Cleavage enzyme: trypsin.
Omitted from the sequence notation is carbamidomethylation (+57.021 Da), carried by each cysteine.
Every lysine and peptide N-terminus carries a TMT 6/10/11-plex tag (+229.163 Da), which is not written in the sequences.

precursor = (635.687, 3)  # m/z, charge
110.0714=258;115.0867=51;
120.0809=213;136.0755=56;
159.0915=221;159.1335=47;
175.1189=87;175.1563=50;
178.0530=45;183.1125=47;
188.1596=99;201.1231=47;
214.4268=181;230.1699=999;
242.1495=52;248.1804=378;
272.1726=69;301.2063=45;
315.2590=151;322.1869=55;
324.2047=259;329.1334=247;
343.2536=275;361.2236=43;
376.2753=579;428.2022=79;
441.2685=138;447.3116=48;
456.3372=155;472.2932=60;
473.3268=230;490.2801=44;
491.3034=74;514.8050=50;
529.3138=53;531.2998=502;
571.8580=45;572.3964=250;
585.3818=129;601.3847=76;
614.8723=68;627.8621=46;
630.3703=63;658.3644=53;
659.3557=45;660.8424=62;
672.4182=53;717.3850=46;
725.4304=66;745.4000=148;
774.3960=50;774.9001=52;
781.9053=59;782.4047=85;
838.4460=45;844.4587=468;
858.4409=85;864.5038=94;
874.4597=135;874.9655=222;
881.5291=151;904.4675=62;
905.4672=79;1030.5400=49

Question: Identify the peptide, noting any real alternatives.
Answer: LIESGDWLDRDK (prob. 0.99)

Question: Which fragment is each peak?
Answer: 159.0915 imm(W), 230.1699 whole tag, 315.2590 a(1)+, 324.2047 y(3)++, 343.2536 b(1)+, 376.2753 y(1)+, 456.3372 b(2)+, 491.3034 y(2)+, 531.2998 y(6)++, 585.3818 b(3)+, 630.3703 y(3)-NH3+, 660.8424 y(9)++, 672.4182 b(4)+, 745.4000 y(4)-NH3+, 781.9053 y(11)++, 782.4047 y(11)++ iso1, 844.4587 b(6)+, 1030.5400 b(7)+

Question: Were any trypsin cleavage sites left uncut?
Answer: It contains 1, located after R10.

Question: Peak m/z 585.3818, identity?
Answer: That's b(3)+ at m/z 585.3818, in other words the first 3 residues (LIE), charge 1+.